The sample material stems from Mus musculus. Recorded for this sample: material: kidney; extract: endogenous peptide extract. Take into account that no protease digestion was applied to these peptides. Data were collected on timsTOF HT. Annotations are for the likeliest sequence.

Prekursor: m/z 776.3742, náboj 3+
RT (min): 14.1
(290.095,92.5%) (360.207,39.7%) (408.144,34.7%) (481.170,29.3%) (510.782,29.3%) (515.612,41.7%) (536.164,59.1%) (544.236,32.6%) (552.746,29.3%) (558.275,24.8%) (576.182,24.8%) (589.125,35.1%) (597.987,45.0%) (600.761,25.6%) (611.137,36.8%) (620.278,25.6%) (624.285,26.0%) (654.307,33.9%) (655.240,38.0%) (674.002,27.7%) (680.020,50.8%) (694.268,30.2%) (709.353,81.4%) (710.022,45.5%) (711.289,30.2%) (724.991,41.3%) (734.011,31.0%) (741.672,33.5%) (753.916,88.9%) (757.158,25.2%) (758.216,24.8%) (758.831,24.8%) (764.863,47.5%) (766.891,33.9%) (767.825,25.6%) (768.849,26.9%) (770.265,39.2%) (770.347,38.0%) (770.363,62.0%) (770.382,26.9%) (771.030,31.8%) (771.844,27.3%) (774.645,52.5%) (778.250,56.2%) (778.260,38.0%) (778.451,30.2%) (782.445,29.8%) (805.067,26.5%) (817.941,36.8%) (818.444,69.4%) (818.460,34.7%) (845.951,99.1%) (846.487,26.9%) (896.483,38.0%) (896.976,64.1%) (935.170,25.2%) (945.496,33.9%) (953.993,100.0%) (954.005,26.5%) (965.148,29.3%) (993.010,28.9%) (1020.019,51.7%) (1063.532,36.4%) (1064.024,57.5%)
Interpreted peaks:
  510.782 y10^2
  845.951 y17^2
  896.483 y18^2 +T
  953.993 y19^2 +D
  290.095 b3 +SDS
  536.164 b5 +MD
  818.444 y7-17
  770.363 p-18^3
Sequence: SDSMDTGAGSIREAGGAFGKREK (60%); else other (40%)